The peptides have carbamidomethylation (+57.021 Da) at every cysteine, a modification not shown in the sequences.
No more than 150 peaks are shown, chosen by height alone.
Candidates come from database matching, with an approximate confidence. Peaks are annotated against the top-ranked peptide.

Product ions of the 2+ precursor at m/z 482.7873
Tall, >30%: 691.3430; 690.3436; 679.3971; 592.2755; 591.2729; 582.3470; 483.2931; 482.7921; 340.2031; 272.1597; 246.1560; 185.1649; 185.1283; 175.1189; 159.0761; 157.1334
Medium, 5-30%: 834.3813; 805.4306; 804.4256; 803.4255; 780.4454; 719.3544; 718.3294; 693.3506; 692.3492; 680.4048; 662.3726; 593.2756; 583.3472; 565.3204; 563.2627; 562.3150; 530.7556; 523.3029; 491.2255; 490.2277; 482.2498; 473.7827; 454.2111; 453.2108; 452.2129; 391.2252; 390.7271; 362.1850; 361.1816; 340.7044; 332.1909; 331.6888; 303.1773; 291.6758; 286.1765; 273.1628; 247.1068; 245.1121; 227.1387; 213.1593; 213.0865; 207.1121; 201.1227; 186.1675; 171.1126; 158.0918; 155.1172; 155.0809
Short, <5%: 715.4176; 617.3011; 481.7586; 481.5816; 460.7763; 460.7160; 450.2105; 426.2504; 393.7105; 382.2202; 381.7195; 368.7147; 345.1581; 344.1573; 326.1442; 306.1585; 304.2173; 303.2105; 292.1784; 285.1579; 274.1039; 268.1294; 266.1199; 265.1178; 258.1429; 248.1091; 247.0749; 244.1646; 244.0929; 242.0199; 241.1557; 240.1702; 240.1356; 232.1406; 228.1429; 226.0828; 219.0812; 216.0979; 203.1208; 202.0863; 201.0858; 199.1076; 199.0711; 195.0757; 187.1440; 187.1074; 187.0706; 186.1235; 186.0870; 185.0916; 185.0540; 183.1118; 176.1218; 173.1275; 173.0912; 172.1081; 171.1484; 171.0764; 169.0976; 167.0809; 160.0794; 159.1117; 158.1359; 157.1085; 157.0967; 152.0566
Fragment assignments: 157.1085 y1-18, 157.1334 a2, 158.0918 y1-17, 158.1359 a2+i, 175.1189 y1, 176.1218 y1+i, 185.1283 b2, 286.1765 b3, 291.6758 y5(2+), 292.1784 y5(2+)+i, 331.6888 y6-17(2+), 332.1909 y6-17(2+)+i, 340.2031 y6(2+), 340.7044 y6(2+)+i, 381.7195 y7-18(2+), 390.7271 y7(2+), 391.2252 y7(2+)+i, 473.7827 precursor-18(2+), 565.3204 y5-17, 582.3470 y5, 583.3472 y5+i, 662.3726 y6-17, 679.3971 y6, 680.4048 y6+i, 780.4454 y7
Sequence: ALTPPGRPR
P(correct): 75%
Alternative assignments: none
Likely also present: SAIVTEGER [z=2] - 159.0761 b2, 272.1597 b3, 361.1816 y3, 490.2277 y4, 591.2729 y5, 690.3436 y6, 803.4255 y7

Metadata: Species in the dataset: Alteromonas macleodii and Ruegeria pomeroyi DSS-3. Proteins were digested with trypsin. Analysis was carried out on Orbitrap Fusion.